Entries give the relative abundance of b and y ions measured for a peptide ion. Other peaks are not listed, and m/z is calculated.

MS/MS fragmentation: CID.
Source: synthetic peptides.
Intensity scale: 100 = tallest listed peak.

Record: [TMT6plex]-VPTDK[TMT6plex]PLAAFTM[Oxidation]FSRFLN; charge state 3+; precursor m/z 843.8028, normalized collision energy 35
329.239; 47 b1 / 500.316; 20 b5^2 / 605.384; 27 b7^2 / 640.903; 33 b8^2 / 642.366; 100 b4 / 676.421; 27 b9^2 / 749.955; 27 b10^2 / 800.479; 80 b11^2 / 944.521; 100 y14^2 / 1069.098; 100 b15^2 /
1101.085; 93 y17^2 / 1142.632; 7 b16^2 / 1178.566; 20 y9

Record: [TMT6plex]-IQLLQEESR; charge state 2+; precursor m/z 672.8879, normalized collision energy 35
262.151; 56 y2 / 343.254; 29 b1 / 391.194; 20 y3 / 471.313; 36 b2 / 520.236; 6 y4 / 584.397; 40 b3 / 648.295; 16 y5 / 697.481; 43 b4 / 761.379; 24 y6 / 825.540; 36 b5 /
874.463; 26 y7 / 954.582; 51 b6 / 1002.521; 66 y8 / 1083.625; 100 b7 / 1170.657; 16 b8

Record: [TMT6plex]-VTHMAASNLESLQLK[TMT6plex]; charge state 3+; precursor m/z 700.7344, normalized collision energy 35
349.696; 1 b4^2 / 376.276; 56 y1 / 385.215; 4 b5^2 / 420.734; 5 b6^2 / 464.250; 5 b7^2 / 473.792; 2 y6^2 / 489.360; 55 y2 / 521.271; 19 b8^2 / 530.334; 2 y7^2 / 567.345; 4 b3 /
577.813; 45 b9^2 / 587.356; 2 y8^2 / 617.418; 53 y3 / 630.872; 1 y9^2 / 642.334; 70 b10^2 / 666.390; 1 y10^2 / 685.850; 29 b11^2 / 730.502; 14 y4 / 742.392; 23 b12^2 / 767.429; 1 y12^2 /
769.423; 3 b5 / 806.422; 72 b13^2 / 817.534; 25 y5 / 840.460; 4 b6 / 862.964; 100 b14^2 / 927.492; 2 b7 / 946.577; 16 y6 / 1041.535; 2 b8 / 1059.661; 4 y7 / 1154.619; 2 b9 /
1173.704; 1 y8 / 1260.736; 1 y9 / 1283.661; 1 b10

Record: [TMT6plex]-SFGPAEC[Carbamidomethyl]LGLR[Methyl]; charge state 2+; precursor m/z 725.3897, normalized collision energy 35
302.219; 2 y2 / 316.681; 1 y5^2 / 317.202; 43 b1 / 359.240; 6 y3 / 464.271; 43 b2 / 465.247; 11 y8^2 / 472.324; 9 y4 / 493.758; 6 y9^2 / 521.292; 59 b3 / 567.292; 2 y10^2 /
618.345; 3 b4 / 632.355; 70 y5 / 689.382; 36 b5 / 761.397; 12 y6 / 818.425; 85 b6 / 832.435; 8 y7 / 929.487; 72 y8 / 978.455; 34 b7 / 986.509; 100 y9 / 1091.539; 25 b8 /
1133.577; 70 y10 / 1148.561; 49 b9 / 1261.645; 50 b10

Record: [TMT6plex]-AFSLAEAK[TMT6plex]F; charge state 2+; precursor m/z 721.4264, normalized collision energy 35
301.207; 31 b1 / 448.276; 33 b2 / 523.344; 27 y2 / 535.308; 39 b3 / 594.381; 65 y3 / 638.887; 100 b8^2 / 648.392; 69 b4 / 794.461; 61 y5 / 848.472; 60 b6 / 907.545; 26 y6 /
919.509; 23 b7 / 994.577; 47 y7 / 1141.646; 42 y8

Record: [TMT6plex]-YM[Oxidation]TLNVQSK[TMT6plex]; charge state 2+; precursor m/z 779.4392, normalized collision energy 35
376.276; 31 y1 / 393.234; 50 b1 / 463.308; 50 y2 / 540.269; 12 b2 / 591.366; 62 y3 / 641.317; 12 b3 / 690.435; 44 y4 / 754.401; 12 b4 / 804.478; 100 y5 / 868.444; 19 b5 /
917.562; 44 y6 / 967.512; 25 b6 / 1018.609; 44 y7 / 1095.571; 19 b7 / 1165.645; 19 y8 / 1182.603; 12 b8

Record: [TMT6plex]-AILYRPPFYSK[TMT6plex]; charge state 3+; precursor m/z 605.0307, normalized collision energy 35
301.207; 25 b1 / 376.276; 16 y1 / 414.291; 25 b2 / 423.774; 56 b5^2 / 435.750; 12 y5^2 / 463.308; 50 y2 / 484.276; 100 y6^2 / 527.375; 50 b3 / 562.327; 9 y7^2 / 594.361; 6 b8^2 /
626.371; 47 y3 / 643.858; 16 y8^2 / 690.439; 25 b4 / 700.400; 44 y9^2 / 719.408; 6 b10^2 / 756.942; 75 y10^2 / 773.440; 16 y4 / 846.540; 16 b5 / 870.492; 19 y5 / 967.545; 66 y6

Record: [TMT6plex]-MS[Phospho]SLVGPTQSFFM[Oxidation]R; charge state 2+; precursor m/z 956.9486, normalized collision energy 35
322.154; 1 y2 / 361.211; 11 b1 / 469.223; 4 y3 / 515.245; 3 y8^2 / 528.209; 8 b2 / 615.241; 5 b3 / 616.291; 7 y4 / 649.832; 2 y11^2 / 703.323; 12 y5 / 728.325; 25 b4 /
776.847; 3 y13^2 / 827.394; 87 b5 / 831.382; 10 y6 / 884.415; 36 b6 / 932.429; 4 y7 / 981.468; 1 b7 / 1029.482; 30 y8 / 1082.516; 1 b8 / 1086.504; 100 y9 / 1185.572; 27 y10 /
1210.574; 3 b9 / 1297.606; 2 b10 / 1298.656; 9 y11 / 1385.688; 24 y12 / 1444.674; 4 b11 / 1552.687; 3 y13 / 1591.743; 2 b12 / 1738.778; 6 b13

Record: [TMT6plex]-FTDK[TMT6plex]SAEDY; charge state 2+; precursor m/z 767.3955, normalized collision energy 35
377.239; 2 b1 / 475.789; 3 b4^2 / 478.286; 1 b2 / 519.305; 4 b5^2 / 554.824; 6 b6^2 / 593.313; 24 b3 / 619.345; 19 b7^2 / 676.859; 100 b8^2 / 941.478; 19 y6 / 1056.505; 2 y7 /
1157.552; 4 y8